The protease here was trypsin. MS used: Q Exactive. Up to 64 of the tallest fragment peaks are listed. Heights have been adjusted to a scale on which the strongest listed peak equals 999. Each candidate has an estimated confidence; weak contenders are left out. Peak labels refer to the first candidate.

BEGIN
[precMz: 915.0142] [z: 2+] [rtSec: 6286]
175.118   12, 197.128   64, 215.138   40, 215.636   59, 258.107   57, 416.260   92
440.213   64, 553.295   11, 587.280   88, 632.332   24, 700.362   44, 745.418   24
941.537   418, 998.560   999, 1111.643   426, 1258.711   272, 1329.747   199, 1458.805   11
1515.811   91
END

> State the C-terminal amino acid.
Arginine, i.e. R.

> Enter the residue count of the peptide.
It has 18 residues.

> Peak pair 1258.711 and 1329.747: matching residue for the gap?
That is a gap of 71.036, so it matches alanine (A) (residue mass 71.037).

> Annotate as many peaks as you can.
175.12 = y1 +R, 416.26 = y4 +LAG, 632.33 = y6 +TD, 745.42 = y7 +L, 941.54 = y9 +PV, 998.56 = y10 +G, 1111.64 = y11 +L, 1258.71 = y12 +F, 1329.75 = y13 +A, 1515.81 = y15 +GE, 215.14 = b2 +IT, 197.13 = b2-18, 553.30 = b6-18, 700.36 = b7-18, 258.11 = internal-GEA

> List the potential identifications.
ITVGEAFLGPVLTDLAGR
Chance of being right: 99%
Next best: none close

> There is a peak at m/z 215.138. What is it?
m/z 215.138 is identified as b2, representing the first 2 residues (IT), charge 1+.

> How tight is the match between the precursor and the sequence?
That is an error of +2.4 ppm, since the calculated m/z is 915.0120.

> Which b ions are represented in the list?
b2.

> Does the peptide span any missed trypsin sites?
The peptide contains none.